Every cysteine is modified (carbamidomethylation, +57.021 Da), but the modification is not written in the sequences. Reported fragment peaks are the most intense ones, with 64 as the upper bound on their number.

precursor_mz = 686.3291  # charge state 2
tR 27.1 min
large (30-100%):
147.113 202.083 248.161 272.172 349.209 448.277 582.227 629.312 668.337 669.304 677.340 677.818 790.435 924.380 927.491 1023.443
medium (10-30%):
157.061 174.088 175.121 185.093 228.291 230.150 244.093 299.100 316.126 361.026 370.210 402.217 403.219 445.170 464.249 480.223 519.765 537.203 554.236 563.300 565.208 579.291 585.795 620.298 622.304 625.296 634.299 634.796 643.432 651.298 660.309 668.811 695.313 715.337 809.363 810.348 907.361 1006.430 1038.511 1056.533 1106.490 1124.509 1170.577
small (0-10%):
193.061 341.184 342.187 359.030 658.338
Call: NSNEHLNDVTTK
Match confidence: firm
PTMs: none
Formula: C55H90N18O23
Calculated monoisotopic mass: 1370.6426 Da
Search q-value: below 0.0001
Measured neutral mass: 1370.644 Da
Residues whose order the peaks leave open: none
Peak identities: y2 248.161, y1 147.113, y6 677.340, b8 924.380, y8 927.491, parent-NH3++ 677.818, y3 349.209, b2 202.083, y7 790.435, y4 448.277, b5 582.227, y11++ 629.312, b9 1023.443, b6 695.313, y9 1056.533, y8++ 464.249, a2 174.088, y2-H2O 230.150, b10-NH3++ 554.236, b8-NH3 907.361, b3 316.126, b4 445.170, b10-H2O 1106.490, y11-H2O++ 620.298, b10 1124.509, b5-NH3 565.208, b9-NH3 1006.430, y10++ 585.795, int HLND 480.223, y9-H2O++ 519.765, y10 1170.577, y5 563.300, b7 809.363, b3-NH3 299.100, int NE 244.093

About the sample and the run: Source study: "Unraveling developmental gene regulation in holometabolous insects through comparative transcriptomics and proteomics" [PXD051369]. Sample origin: Bombyx mori. Sample details: material: whole animal; time: pupa, day 3 post-pupation; stage: pupa. Digestion of the proteins employed trypsin. MS2 spectra: HCD, acquired on Orbitrap Exploris 480.